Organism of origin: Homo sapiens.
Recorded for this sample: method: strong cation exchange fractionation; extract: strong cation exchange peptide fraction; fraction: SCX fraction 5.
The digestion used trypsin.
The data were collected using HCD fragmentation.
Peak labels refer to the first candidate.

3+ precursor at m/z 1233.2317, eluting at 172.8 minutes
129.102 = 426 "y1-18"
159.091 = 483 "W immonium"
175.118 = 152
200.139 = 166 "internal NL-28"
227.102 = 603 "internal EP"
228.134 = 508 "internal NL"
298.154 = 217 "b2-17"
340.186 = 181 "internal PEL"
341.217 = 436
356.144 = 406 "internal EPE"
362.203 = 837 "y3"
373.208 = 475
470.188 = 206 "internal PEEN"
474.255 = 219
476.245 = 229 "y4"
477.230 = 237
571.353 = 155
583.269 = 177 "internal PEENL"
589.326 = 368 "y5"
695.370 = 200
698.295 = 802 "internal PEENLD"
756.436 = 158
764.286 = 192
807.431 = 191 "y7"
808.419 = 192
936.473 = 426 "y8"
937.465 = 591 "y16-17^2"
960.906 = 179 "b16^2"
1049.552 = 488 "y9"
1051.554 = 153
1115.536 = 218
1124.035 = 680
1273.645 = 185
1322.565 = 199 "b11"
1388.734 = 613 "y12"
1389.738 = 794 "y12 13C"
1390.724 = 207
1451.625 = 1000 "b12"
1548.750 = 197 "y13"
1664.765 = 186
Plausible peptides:
- WKGFTDADNTWEPEENLDC[+57.0215]PELIEAFLNSQK selected as M+1, 0.85
- something else, 0.15
Molecular formula: C164H238N40O56S | Monoisotopic mass: 3695.6726 Da | Share of listed intensity explained: 72% | Protein: Chromobox protein homolog 3 (CBX3, Q13185) | Residues: 51-81 | Organism: Homo sapiens | Order not fixed by the main ion series: W1-W11, P13-N16, L17-D18, P20-L22, A25-F26, S29-K31